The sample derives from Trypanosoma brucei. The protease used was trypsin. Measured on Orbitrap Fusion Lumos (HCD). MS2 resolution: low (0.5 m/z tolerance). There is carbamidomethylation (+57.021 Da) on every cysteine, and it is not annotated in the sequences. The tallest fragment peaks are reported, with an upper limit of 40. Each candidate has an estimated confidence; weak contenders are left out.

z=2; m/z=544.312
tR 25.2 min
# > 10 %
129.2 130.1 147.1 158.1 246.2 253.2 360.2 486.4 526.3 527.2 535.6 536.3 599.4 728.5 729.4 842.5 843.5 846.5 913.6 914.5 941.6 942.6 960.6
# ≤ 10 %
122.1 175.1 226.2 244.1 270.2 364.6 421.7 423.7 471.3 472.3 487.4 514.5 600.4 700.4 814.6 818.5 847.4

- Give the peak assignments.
  147.1 [y1+ +K] | 246.2 [y2+ +V] | 360.2 [y3+ +N] | 818.5 [y7+] | 270.2 [b2+ +IR] | 486.4 [b4+ +SE] | 599.4 [b5+ +I] | 728.5 [b6+ +E] | 842.5 [b7+ +N] | 421.7 [b7++] | 941.6 [b8+ +V] | 129.2 [y1-H2O+] | 471.3 [y4-H2O+] | 253.2 [b2-NH3+] | 700.4 [a6+] | 535.6 [prec-H2O++] | 487.4 [b4+ iso1] | 600.4 [b5+ iso1] | 729.4 [b6+ iso1] | 843.5 [b7+ iso1] | 942.6 [b8+ iso1]

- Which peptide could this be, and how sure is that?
  IRSEIENVK
Estimated confidence: almost certain, 99%

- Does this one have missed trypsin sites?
  1: after R2.